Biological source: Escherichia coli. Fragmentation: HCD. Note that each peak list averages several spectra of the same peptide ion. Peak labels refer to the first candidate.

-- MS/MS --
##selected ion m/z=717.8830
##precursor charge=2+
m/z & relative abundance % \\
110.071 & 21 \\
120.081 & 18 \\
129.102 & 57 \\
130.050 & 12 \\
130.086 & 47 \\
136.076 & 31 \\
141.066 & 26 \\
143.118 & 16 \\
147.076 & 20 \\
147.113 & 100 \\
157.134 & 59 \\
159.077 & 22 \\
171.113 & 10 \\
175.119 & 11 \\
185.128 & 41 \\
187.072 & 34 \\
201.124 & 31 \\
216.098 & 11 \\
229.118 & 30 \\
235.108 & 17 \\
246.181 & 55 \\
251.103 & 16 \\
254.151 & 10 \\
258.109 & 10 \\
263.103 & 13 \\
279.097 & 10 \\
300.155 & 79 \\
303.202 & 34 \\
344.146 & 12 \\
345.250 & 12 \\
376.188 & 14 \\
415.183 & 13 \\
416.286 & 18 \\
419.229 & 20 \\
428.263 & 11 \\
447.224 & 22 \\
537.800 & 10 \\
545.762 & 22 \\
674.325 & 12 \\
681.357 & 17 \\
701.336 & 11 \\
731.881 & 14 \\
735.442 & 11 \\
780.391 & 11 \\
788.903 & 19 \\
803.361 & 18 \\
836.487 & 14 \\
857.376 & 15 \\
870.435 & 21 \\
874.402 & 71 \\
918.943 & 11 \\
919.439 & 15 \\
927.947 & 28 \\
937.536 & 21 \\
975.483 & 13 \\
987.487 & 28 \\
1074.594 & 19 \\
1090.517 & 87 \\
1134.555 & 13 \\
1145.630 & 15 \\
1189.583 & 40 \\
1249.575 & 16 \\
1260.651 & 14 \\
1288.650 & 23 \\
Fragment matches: y1 = 147.113; y2 = 246.181; y3 = 345.250; b2 = 171.113; b4 = 428.263; b9 = 975.483; b10 = 1090.517; b10++ = 545.762; b11 = 1189.583; b12 = 1288.650; y1-H2O = 129.102; y1-NH3 = 130.086; b3-H2O = 254.151; a2 = 143.118; a12 = 1260.651; int(EDV) = 344.146; int(AEDV) = 415.183; immonium Y = 136.076
Proposed peptide: GITRPYSAEDVVK - 0.99
Modified residues: none | Molecular formula: C63H103N17O21 | Bonds covered: 6 of 12